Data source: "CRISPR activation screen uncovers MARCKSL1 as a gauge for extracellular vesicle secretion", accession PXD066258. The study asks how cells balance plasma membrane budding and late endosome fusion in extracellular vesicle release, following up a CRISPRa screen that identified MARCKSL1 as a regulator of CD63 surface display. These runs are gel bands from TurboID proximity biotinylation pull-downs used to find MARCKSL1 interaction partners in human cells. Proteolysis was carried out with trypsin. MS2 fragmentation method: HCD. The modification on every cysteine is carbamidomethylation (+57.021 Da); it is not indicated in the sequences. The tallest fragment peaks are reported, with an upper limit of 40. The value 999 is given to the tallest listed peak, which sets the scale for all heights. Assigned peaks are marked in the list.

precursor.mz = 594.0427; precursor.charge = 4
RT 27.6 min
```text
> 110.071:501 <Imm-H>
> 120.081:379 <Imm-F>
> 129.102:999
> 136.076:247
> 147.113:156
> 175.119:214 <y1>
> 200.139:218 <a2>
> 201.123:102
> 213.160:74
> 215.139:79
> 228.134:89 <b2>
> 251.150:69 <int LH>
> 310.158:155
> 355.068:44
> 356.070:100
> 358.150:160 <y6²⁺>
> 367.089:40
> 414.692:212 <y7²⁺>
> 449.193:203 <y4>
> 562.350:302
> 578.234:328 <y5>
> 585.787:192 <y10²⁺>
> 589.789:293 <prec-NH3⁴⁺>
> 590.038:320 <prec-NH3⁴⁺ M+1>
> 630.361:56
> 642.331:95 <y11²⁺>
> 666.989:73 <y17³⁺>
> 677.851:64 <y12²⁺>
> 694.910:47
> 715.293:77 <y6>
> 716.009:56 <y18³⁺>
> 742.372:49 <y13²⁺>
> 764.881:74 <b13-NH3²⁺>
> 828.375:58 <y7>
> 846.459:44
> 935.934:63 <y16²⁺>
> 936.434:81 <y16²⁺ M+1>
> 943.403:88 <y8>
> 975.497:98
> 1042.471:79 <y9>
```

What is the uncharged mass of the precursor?
Result 2372.142 Da; calc: (m/z − 1.00728) × 4.

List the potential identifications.
QVFKEEEEAIKVDLHEGCGR (99%)

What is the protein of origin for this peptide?
E3 ubiquitin-protein ligase MYCBP2 (MYCBP2, O75592), residues 4301 to 4320.

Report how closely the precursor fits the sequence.
m/z (calc) = 594.0430; error = -0.6 ppm.

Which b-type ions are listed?
b2.